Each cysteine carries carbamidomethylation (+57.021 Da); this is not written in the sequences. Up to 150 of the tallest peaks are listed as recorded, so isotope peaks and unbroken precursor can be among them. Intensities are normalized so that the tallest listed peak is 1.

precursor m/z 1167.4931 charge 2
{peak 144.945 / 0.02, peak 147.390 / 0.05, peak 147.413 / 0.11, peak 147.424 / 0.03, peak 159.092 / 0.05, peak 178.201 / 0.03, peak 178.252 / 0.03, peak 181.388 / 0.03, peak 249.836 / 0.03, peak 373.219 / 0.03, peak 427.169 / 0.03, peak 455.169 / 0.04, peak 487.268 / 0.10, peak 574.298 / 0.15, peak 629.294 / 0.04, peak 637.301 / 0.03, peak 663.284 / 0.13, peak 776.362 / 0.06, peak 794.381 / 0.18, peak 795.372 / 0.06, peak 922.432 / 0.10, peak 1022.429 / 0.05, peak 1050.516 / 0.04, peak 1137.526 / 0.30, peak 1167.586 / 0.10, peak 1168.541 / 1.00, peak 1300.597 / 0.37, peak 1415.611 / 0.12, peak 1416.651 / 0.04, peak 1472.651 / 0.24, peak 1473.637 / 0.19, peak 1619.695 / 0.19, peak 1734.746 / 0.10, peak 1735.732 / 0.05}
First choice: GGWGNQDFGN[+0.9840]YSQQGYSGGPTR, 99%
PTMs: deamidation on N10; Calculated monoisotopic mass: 2332.9734 Da; Cleavages seen: 12 of 21; Species: Trichoplusia ni
Assigned peaks:
m/z 159.092: imm W
m/z 373.219: y3
m/z 455.169: b5-NH3
m/z 487.268: y5
m/z 574.298: y6
m/z 776.362: y8-H2O
m/z 794.381: y8
m/z 922.432: y9
m/z 1050.516: y10
m/z 1137.526: y11
m/z 1300.597: y12
m/z 1415.611: y13
m/z 1472.651: y14
m/z 1619.695: y15
m/z 1734.746: y16

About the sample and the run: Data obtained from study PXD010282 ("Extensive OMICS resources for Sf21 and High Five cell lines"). Species in the dataset: Spodoptera frugiperda and Trichoplusia ni. The sample: strain: High Five; material: cells; extract: tryptic peptides, high pH reversed-phase prefractionated; method: MaxQuant Andromeda peak list, HCD FTMS. The protease here was trypsin. Note that fragments of known charge are reported as if singly charged.